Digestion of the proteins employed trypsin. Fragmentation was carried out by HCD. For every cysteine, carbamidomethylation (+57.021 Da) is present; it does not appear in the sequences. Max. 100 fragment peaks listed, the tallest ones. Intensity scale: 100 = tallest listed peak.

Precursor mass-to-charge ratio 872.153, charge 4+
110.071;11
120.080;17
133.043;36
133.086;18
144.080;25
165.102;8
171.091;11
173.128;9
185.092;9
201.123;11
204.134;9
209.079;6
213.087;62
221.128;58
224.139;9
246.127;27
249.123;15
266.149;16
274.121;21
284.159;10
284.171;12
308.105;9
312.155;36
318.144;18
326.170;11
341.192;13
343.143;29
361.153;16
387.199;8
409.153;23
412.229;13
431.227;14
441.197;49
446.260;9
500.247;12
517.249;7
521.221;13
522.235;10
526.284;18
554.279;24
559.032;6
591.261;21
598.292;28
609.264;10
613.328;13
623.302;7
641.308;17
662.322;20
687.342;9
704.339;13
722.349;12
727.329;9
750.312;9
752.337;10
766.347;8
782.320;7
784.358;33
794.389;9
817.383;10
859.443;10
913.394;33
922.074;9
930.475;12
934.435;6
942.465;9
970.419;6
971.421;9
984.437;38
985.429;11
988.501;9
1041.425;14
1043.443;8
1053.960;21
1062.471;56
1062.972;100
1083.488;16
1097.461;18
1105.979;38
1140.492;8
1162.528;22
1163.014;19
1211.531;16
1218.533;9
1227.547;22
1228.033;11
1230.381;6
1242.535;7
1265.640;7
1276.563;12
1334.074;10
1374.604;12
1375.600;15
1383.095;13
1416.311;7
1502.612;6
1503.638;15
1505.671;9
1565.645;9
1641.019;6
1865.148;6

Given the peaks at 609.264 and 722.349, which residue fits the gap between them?
A residue mass of 113.084, that of leucine or isoleucine (L/I), matches the observed gap of 113.085.

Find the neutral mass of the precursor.
The m/z less the proton mass (1.00728), all multiplied by 4, is 3484.583 Da.

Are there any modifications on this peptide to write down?
No, none.

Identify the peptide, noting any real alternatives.
TFCLSLPDVELSPSGGNHAEYQVAEGEGEAGHK
Posterior probability: 99%

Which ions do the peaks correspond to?
284.171	y2
341.192	y3
412.229	y4
598.292	y6
727.329	y7
784.358	y8
913.394	y9
984.437	y10
1083.488	y11
1374.604	y13
1503.638	y14
752.337	y14(2+)
970.419	y19(2+)
1062.471	y21(2+)
1105.979	y22(2+)
1276.563	y25(2+)
1334.074	y26(2+)
922.074	y27(3+)
249.123	b2
409.153	b3
522.235	b4
609.264	b5
722.349	b6
934.435	b8
1162.528	b10
766.347	y8-18
1053.960	y21-17(2+)
1097.461	y22-17(2+)
1218.533	y24-17(2+)
591.261	b5-18
704.339	b6-18
221.128	a2
312.155	int PDV
326.170	int LPD
343.143	int CLS-18
361.153	int CLS
441.197	int PDVE
554.279	int PDVEL
641.308	int PDVELS
110.071	H immonium
120.080	F immonium
133.043	C(cam) immonium
1062.972	y21(2+) iso1
1375.600	y13 iso1

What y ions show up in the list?
y2, y3, y4, y6, y7, y8, y9, y10, y11, y13, y14, y19, y21, y22, y25, y26 and y27.

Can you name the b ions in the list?
b2, b3, b4, b5, b6, b8 and b10.

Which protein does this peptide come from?
Periaxin (PRX, Q9BXM0), residues 1271 to 1303.